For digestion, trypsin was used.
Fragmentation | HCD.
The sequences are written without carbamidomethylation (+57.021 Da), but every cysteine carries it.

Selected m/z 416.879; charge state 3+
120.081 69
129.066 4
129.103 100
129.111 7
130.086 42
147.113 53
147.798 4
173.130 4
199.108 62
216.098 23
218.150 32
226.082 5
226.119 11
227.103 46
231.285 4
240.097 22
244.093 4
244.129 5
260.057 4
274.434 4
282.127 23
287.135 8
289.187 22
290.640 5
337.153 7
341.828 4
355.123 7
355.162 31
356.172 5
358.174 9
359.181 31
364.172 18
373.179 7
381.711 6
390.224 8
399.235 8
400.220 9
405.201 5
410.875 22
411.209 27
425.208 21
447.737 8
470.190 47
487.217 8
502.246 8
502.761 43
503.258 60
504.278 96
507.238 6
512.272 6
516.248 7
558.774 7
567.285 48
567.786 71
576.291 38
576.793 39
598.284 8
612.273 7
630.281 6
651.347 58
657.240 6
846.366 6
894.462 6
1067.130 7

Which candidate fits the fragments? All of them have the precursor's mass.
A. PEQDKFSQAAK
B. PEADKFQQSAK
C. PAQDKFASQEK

PEQDKFSQAAK (A).

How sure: very high
Marked peaks: 120.081 = immonium F | 129.103 = y1-H2O | 130.086 = y1-NH3 | 147.113 = y1 | 199.108 = a2 | 216.098 = internal SQ | 218.150 = y2 | 227.103 = b2 | 244.093 = internal QD | 244.129 = y5-NH3^2 | 287.135 = internal SQA | 289.187 = y3 | 290.640 = b5-H2O^2 | 337.153 = b3-H2O | 355.162 = b3 | 358.174 = internal SQAA | 364.172 = b6-H2O^2 | 373.179 = b6^2 | 381.711 = y7-NH3^2 | 390.224 = y7^2 | 399.235 = y4-H2O | 400.220 = y4-NH3 | 410.875 = prec-H2O^3 | 411.209 = prec-NH3^3 | 447.737 = y8^2 | 470.190 = b4 | 502.761 = y9-H2O^2 | 503.258 = y9-NH3^2 | 504.278 = y5 | 507.238 = b9-H2O^2 | 516.248 = b9^2 | 567.285 = y10-H2O^2 | 576.291 = y10^2 | 576.793 = y10^2 M+1 | 598.284 = b5 | 651.347 = y6 | 894.462 = y8